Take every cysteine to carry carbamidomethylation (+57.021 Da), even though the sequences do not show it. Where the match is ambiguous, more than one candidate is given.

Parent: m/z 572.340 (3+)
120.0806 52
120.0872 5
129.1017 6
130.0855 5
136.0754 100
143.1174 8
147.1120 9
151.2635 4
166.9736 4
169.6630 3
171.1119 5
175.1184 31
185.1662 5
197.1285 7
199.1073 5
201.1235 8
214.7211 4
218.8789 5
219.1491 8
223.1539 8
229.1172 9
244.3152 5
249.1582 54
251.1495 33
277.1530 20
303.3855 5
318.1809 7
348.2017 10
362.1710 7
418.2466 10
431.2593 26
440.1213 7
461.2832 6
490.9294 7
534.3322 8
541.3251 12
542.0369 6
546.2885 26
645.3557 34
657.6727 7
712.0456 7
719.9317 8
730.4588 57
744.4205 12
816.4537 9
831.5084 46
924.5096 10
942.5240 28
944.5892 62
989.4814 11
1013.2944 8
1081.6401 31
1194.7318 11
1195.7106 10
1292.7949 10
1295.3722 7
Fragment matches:
- imm F, 120.0806
- imm Y, 136.0754
- internal TP-CO, 171.1119
- y1, 175.1184
- internal PV, 197.1285
- internal TP, 199.1073
- internal IH-CO, 223.1539
- a2, 249.1582
- internal IH, 251.1495
- b2, 277.1530
- internal PIH, 348.2017
- y3-NH3, 418.2466
- internal PIHL, 461.2832
- y4, 534.3322
- y9²⁺, 541.3251
- y12²⁺, 719.9317
- y6, 730.4588
- y7, 831.5084
- y8, 944.5892
- y9, 1081.6401
- y10, 1194.7318
Shortlist:
1. LYFPIHLTPVVIFR - very strong, 99%
Modifications: none
Theoretical neutral mass: 1713.9970 Da
Matched intensity: 63%
Cleavages seen: 8 of 13
Protein: Transmembrane protein 135 N-terminal domain-containing protein (MEDL_44303, A0A8S3TDJ6)

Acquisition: Sample origin: Mytilus edulis. Sample conditions: material: digestive gland mitochondria; extract: phosphoprotein enrichment; treatment: hypoxia-reoxygenation (10 min anoxia, 15 min reoxygenation). The digestion used trypsin. Instrument | Q Exactive.